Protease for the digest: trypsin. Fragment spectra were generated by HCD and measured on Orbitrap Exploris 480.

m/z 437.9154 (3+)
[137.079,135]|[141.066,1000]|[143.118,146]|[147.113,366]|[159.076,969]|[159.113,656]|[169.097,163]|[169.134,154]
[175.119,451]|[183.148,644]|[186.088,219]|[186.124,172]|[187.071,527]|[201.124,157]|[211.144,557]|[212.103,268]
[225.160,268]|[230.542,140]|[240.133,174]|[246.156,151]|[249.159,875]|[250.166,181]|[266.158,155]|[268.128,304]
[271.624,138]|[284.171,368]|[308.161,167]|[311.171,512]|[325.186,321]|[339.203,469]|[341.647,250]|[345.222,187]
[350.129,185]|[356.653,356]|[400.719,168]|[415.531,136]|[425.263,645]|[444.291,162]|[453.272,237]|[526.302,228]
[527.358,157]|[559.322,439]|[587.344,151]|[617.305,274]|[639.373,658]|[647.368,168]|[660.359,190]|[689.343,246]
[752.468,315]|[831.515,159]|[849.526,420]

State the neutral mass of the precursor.
1310.724 Da [(m/z − 1.00728) × 3].

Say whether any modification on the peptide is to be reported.
None.

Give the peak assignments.
147.113: y1 +K, 284.171: y2 +H, 526.302: y4 +EL, 639.373: y5 +L, 752.468: y6 +L, 849.526: y7 +P, 425.263: y7(2+), 187.071: b2 +GE, 350.129: b3 +Y, 831.515: y7-H2O, 159.076: a2, 453.272: int(PLLE)

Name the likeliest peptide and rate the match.
GEYLPLLELHK, probability 0.99

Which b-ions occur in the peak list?
b2 and b3.

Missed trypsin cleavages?
None present.

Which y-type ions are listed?
y1, y2, y4, y5, y6 and y7.